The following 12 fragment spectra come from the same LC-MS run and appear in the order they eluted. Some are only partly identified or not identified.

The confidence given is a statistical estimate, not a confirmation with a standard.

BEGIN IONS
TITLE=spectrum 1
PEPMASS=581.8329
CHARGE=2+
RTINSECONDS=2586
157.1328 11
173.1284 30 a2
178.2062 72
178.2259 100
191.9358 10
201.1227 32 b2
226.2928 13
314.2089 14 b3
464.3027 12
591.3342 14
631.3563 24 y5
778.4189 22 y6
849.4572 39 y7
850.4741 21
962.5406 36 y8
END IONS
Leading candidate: TVIAFRAQEK
P(correct): 0.90
Formula: C52H87N15O15; Precursor mass error: +0.5 ppm; Protein's organism: Homo sapiens

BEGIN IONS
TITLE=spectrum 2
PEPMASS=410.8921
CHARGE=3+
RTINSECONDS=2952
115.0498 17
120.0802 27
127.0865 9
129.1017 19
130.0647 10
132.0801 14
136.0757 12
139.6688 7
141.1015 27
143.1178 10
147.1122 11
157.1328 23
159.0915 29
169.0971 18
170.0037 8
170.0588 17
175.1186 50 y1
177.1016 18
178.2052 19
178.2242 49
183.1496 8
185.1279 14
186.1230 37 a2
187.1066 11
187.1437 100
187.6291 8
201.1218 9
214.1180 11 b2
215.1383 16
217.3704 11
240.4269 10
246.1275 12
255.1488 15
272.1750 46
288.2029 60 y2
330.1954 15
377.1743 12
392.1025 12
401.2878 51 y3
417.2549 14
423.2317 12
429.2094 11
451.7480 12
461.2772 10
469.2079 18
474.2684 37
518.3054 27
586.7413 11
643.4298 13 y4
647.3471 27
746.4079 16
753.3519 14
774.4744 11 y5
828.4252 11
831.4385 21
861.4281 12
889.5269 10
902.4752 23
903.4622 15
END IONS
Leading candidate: NVENMK[+114.0429]ILR
P(correct): 0.90
Formula: C51H91N17O16S; Precursor mass error: -0.5 ppm; Protein's organism: Homo sapiens

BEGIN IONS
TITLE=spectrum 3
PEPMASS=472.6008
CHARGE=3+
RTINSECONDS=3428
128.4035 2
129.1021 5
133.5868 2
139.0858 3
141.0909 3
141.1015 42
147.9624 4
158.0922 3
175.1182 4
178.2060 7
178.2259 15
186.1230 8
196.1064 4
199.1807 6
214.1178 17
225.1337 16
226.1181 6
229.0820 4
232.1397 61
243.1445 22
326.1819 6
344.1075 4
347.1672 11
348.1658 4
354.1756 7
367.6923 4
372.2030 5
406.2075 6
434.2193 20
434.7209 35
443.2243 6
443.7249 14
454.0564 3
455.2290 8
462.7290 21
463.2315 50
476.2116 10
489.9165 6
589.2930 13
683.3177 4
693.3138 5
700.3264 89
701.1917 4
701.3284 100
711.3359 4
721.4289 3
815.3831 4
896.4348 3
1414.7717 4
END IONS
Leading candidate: no peptide assigned

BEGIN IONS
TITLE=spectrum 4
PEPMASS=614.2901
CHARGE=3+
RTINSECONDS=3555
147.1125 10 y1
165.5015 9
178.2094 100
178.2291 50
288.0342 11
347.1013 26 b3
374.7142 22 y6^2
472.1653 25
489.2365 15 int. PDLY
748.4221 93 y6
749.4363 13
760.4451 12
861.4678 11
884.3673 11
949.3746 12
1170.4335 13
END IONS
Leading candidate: C[+57.0215]GEFEK[+114.0429]NNPDLYLK
P(correct): 0.60

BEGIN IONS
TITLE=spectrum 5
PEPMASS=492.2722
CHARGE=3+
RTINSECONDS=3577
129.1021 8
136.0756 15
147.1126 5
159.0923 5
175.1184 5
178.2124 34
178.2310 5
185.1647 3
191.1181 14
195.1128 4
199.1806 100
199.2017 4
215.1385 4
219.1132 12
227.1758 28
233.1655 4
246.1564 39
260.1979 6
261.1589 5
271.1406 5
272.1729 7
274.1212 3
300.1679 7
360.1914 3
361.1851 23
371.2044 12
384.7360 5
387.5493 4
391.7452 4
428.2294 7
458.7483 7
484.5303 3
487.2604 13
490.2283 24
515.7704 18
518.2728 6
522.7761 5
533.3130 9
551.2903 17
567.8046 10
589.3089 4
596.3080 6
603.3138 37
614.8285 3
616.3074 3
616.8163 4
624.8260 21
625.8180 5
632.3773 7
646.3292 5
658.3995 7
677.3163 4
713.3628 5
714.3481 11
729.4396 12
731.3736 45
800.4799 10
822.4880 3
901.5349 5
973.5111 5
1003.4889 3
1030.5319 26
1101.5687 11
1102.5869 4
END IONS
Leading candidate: no peptide assigned

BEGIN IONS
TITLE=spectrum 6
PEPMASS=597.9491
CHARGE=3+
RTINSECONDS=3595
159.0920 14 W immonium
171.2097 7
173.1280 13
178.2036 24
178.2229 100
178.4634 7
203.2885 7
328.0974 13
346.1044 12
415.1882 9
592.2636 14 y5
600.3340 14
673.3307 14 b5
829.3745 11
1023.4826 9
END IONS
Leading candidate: K[+114.0429]LGEMWNNLNDSEK
P(correct): 0.60

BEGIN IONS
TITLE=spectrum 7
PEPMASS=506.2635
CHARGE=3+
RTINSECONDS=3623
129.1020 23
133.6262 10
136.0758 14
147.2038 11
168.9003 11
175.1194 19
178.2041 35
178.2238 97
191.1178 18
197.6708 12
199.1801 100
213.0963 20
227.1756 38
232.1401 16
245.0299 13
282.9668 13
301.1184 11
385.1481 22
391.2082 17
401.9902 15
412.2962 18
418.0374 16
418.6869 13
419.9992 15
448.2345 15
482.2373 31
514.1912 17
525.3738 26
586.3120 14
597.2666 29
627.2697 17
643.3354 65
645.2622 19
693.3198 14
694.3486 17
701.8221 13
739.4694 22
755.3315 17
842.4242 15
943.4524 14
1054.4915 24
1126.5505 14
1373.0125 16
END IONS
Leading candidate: no reliable match

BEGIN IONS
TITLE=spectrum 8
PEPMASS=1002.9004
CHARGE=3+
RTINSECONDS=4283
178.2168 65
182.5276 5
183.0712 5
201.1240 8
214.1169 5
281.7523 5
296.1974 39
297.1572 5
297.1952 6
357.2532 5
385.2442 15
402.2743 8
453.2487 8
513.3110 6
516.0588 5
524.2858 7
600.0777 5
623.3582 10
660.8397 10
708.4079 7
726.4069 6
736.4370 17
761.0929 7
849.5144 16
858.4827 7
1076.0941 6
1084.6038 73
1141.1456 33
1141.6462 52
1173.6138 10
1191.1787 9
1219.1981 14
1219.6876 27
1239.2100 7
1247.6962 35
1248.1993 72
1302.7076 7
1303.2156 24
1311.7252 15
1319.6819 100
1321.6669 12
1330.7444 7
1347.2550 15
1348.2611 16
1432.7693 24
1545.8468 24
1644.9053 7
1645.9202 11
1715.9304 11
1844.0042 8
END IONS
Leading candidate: not identified

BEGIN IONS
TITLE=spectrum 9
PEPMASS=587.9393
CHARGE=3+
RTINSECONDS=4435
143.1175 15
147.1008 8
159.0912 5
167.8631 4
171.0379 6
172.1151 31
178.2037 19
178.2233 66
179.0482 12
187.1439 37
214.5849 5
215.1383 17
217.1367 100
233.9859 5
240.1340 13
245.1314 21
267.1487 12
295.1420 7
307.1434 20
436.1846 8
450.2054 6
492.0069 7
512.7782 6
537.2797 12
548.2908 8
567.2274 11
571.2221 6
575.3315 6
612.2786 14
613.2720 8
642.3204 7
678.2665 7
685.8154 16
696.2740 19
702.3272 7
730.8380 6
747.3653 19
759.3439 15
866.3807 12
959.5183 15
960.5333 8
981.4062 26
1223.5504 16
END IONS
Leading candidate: no peptide assigned

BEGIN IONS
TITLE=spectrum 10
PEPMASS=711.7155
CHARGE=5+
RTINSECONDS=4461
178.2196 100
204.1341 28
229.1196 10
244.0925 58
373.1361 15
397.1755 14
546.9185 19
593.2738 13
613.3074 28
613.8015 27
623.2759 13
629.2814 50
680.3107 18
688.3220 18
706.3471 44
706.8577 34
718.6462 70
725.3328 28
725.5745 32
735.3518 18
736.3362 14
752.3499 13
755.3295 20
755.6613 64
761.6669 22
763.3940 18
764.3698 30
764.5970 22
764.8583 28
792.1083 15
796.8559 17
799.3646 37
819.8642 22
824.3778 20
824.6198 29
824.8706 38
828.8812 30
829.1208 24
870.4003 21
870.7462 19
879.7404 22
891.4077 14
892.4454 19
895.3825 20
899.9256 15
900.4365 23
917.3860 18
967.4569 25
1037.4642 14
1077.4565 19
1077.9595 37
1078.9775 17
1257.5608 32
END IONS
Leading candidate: no peptide assigned

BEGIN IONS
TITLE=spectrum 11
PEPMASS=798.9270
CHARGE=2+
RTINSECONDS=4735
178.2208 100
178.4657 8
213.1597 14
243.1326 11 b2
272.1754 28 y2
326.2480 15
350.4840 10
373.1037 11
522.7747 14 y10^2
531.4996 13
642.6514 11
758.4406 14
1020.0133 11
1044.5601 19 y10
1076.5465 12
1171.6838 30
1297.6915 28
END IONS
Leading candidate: ELRGPSEKATAGQPR
P(correct): 0.50

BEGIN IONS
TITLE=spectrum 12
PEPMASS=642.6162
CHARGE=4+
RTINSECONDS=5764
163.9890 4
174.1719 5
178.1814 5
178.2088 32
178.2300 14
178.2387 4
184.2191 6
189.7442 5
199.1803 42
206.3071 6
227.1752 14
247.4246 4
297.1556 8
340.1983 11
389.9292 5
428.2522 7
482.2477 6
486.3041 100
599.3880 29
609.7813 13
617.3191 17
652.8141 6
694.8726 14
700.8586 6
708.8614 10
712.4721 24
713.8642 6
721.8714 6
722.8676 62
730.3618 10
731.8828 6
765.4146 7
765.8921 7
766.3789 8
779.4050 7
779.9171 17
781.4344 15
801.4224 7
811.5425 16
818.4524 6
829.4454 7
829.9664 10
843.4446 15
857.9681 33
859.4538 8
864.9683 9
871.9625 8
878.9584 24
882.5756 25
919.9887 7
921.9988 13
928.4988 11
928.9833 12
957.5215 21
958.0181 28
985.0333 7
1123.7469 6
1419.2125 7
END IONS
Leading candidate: no peptide assigned

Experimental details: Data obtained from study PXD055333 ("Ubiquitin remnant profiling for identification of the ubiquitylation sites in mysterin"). organism=Homo sapiens. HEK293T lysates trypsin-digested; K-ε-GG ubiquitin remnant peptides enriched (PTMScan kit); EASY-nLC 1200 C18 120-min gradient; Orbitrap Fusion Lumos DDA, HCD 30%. Experimental condition: strain: HEK293T; material: cells; extract: K-ε-GG ubiquitin remnant peptide enrichment. Digestion: trypsin. Instrument and fragmentation method: Orbitrap Fusion Lumos, HCD.